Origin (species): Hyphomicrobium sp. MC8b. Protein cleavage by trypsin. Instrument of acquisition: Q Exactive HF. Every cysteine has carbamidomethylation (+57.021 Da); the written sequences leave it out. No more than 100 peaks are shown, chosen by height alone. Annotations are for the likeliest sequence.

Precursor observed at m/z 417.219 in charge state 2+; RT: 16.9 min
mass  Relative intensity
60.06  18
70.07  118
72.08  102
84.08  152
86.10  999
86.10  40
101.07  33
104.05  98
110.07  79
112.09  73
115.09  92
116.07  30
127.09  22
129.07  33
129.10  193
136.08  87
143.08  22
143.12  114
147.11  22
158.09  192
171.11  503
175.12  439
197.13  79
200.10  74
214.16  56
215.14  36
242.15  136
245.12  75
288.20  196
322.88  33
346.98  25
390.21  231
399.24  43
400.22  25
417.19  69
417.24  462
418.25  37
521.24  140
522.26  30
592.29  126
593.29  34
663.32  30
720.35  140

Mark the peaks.
Imm-L/I: 86.10
b(2): 171.11
y(1): 175.12
y(4): 390.21
y(1)-NH3: 158.09
y(5): 521.24
y(8): 720.35
b(3): 242.15
y(6): 592.29
a(2): 143.12
Imm-M: 104.05
int AA-CO: 115.09
y(2)-NH3: 245.12
int GAA: 200.10
Imm-R-NH3: 112.09
a(3): 214.16
y(6) isotope: 593.29
int GA: 129.07
int GA-CO: 101.07
y(7): 663.32
int AA: 143.08

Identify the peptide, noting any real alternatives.
LGAAMGASR, almost certain

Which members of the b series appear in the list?
b2 and b3.

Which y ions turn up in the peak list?
y1, y4, y5, y6, y7 and y8.

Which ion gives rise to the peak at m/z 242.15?
At m/z 242.15: b(3), corresponding to the first 3 residues (LGA), charge 1+.